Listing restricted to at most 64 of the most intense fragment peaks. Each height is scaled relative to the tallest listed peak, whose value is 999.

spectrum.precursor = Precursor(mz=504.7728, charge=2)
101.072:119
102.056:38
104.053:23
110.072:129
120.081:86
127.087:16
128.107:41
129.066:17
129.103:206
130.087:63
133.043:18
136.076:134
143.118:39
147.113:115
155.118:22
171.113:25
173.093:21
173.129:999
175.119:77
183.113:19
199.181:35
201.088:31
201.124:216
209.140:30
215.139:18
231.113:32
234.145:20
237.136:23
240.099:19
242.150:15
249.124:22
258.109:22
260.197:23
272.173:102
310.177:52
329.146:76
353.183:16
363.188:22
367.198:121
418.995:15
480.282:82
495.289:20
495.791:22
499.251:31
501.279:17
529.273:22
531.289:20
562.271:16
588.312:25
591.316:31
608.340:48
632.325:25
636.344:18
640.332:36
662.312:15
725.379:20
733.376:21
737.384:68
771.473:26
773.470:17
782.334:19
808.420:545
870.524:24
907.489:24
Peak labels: {"173.129": "a2", "808.420": "y7", "201.124": "b2", "129.103": "y1-18", "136.076": "immonium Y", "367.198": "y3", "101.072": "immonium Q", "147.113": "y1", "480.282": "y4", "329.146": "internal AEQ", "737.384": "y6", "130.087": "y1-17", "310.177": "y2", "608.340": "y5", "143.118": "internal VA-28", "102.056": "immonium E", "201.088": "internal AE", "591.316": "y5-17", "171.113": "internal VA", "907.489": "y8", "258.109": "internal EQ", "173.093": "internal AE-28", "183.113": "b2-18", "240.099": "internal EQ-18", "242.150": "internal QL"}
Candidate peptides: {"TVAEQLGYK": 0.99}
Molecular formula: C45H73N11O15
Mass error: +2.3 ppm
Bond coverage: 8 of 8
Source protein: IST1 homolog (LOC116295470, A0A6P8I2R3)
Measured neutral mass: 1007.531 Da
Residues the ladder does not order: none

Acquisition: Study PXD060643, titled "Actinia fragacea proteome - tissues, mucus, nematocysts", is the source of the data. Biological source: Actinia fragacea. Sample details: extract: SDT buffer protein extract, trypsin digest. Digestion: trypsin. Fragmentation was carried out by HCD, with Q Exactive HF as the instrument.